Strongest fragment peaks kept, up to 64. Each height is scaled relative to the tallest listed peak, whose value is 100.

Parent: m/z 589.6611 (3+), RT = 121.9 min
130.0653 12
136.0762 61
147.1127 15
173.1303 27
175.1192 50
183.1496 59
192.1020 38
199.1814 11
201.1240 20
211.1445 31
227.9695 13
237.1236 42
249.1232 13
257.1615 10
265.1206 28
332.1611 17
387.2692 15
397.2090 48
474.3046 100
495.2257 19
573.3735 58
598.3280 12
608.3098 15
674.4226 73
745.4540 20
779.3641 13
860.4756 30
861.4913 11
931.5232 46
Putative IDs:
1. YTFTLPIADATVSLVR, 99%
Modifications: none | Formula: C82H131N19O24 | Calculated mass: 1765.9614 Da | Precursor mass error: +0.0 ppm | Share of listed intensity explained: 84% | Cleavages seen: 9 of 15 | Source protein: Amino acid ABC transporter substrate-binding protein, PAAT family (Pden_0716, A1AZY4)
Matched peaks:
m/z 136.0762: immonium Y
m/z 173.1303: internal TV-CO
m/z 175.1192: y1
m/z 183.1496: internal LP-CO
m/z 201.1240: internal TV
m/z 211.1445: internal LP
m/z 237.1236: a2
m/z 249.1232: internal TF
m/z 257.1615: y2-NH3
m/z 265.1206: b2
m/z 387.2692: y3
m/z 397.2090: internal PIAD
m/z 474.3046: y4
m/z 495.2257: b4-H2O
m/z 573.3735: y5
m/z 608.3098: b5-H2O
m/z 674.4226: y6
m/z 745.4540: y7
m/z 860.4756: y8
m/z 931.5232: y9

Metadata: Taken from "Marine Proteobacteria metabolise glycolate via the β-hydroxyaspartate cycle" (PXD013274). The specimen is from Paracoccus denitrificans PD1222. Sample details: strain: PD1222; material: cells; time: mid-exponential phase; extract: SDS lysate, tryptic peptides (SP3). Digested with trypsin. Instrument = Q Exactive.